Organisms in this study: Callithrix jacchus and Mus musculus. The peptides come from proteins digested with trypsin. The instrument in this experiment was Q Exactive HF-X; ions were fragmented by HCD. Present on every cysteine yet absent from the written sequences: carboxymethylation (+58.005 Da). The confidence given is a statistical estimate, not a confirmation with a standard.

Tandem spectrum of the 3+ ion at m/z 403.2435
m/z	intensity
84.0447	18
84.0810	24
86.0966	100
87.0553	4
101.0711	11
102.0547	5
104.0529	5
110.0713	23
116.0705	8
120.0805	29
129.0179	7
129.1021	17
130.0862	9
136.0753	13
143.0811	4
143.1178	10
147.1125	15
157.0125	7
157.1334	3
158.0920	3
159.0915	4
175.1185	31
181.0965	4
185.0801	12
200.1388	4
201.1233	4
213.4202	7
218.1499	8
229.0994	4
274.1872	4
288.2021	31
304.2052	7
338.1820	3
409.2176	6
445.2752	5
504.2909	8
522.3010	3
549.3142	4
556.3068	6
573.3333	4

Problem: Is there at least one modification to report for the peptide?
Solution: No, none to report.

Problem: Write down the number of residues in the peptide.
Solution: 11 amino acid residues.

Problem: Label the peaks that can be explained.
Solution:
84.0447 immonium Q-NH3
84.0810 immonium K-NH3
86.0966 immonium L/I
87.0553 immonium N
101.0711 immonium Q
110.0713 immonium H
129.1021 y1-H2O+
130.0862 y1-NH3+
143.1178 a2+
147.1125 y1+
200.1388 y2-H2O+
201.1233 y2-NH3+
218.1499 y2+
409.2176 b4+
445.2752 y4+
504.2909 b5-H2O+
522.3010 b5+
556.3068 y5-NH3+
573.3333 y5+

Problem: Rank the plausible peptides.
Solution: GIHTLLQNLAK (very high)

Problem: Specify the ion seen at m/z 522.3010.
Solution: m/z 522.3010 is b5+: the first 5 residues (GIHTL), charge 1+.